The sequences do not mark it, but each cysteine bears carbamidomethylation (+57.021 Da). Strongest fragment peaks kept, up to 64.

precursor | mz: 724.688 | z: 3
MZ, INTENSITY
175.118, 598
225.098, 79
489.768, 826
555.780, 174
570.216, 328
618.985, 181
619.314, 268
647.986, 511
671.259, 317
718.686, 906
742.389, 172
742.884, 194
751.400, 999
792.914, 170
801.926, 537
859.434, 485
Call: TESHDTPITPDGEARPHRR, 90%
Modifications: none; Formula: C89H142N32O32; Calculated monoisotopic mass: 2171.0468 Da; Intensity explained: 91%; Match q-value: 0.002; Protein: tRNA (guanine-N(7)-)-methyltransferase (trmB, Q88CS7); Protein positions: 2-20; Protein's organism: Pseudomonas putida; Order not fixed by the main ion series: T1-E2, S3-H4, P7-D11, G12-R18
Annotated peaks: 175.118 -> y1; 225.098 -> int SH; 489.768 -> y8²⁺; 570.216 -> b5; 647.986 -> y17³⁺; 671.259 -> b6; 718.686 -> parent-H2O³⁺; 742.389 -> y13-H2O²⁺; 742.884 -> y13-NH3²⁺; 751.400 -> y13²⁺; 792.914 -> y14-H2O²⁺; 801.926 -> y14²⁺; 859.434 -> y15²⁺

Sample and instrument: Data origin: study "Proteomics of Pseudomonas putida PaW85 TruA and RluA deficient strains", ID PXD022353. The sample was obtained from Pseudomonas putida KT2440. Recorded for this sample: strain: PaW85 (KT2440 isogenic); material: whole cells; genotype: rluA deletion; medium: M9 glucose + casamino acids; time: mid-log phase. Digestion was done with trypsin. Measured on LTQ Orbitrap XL.